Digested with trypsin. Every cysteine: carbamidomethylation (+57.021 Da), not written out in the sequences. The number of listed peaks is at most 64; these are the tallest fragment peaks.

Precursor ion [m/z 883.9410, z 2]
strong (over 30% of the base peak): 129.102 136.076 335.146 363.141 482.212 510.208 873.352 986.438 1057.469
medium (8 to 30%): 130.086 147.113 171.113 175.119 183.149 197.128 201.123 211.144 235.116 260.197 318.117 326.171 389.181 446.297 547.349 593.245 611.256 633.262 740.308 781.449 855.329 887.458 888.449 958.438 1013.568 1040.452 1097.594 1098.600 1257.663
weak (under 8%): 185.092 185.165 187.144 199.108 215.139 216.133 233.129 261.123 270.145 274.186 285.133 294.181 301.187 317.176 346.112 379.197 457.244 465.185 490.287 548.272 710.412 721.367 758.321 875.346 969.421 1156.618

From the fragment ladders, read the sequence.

From precursor m/z 883.9410 and charge 2+, the neutral mass comes to 1765.867 Da.

y ladder (C-terminus first), start = water + proton (19.018):
y1 147.113: +128.095 = K
y2 260.197: +113.084 = L/I
y4 446.297: +186.100 = a gap, perhaps S + V
y5 547.349: +101.052 = T
y6 710.412: +163.063 = Y
y7 781.449: +71.037 = A
y ion 1156.618: +375.169 = residues left unassigned
y ion 1257.663: +101.045 = T
Delta mass, final y ion to intact peptide (MH+): 509.21 = residues left unassigned

b ladder as read from the N-terminus, with a proton (1.007) as the base:
b ion 363.141: +362.134 = residues left unassigned
b ion 510.208: +147.067 = F
b ion 611.256: +101.048 = T
b ion 758.321: +147.065 = F
b ion 873.352: +115.031 = D
b ion 986.438: +113.086 = L/I
b ion 1057.469: +71.031 = A

The steps fix <gap 362.134>FTFDLAYT<gap 186.100>LK, where a mass stands for residues that they leave open. Each L may be isoleucine.

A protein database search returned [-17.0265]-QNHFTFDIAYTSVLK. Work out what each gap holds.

362.134 Da is [-17.0265]-QNH, whose residues add up to 362.134.
186.100 Da is SV, whose residues add up to 186.100.
Total: 1765.868 Da calculated, 1765.867 Da from the precursor.

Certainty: confident, 99%
Annotation:
147.113,y1
260.197,y2
446.297,y4
547.349,y5
710.412,y6
781.449,y7
1156.618,y10
1257.663,y11
363.141,b3
510.208,b4
611.256,b5
758.321,b6
873.352,b7
986.438,b8
1057.469,b9
129.102,y1-H2O
130.086,y1-NH3
346.112,b3-NH3
593.245,b5-H2O
740.308,b6-H2O
855.329,b7-H2O
969.421,b8-NH3
1040.452,b9-NH3
335.146,a3
482.212,a4
958.438,a8
285.133,int HF
136.076,Y immonium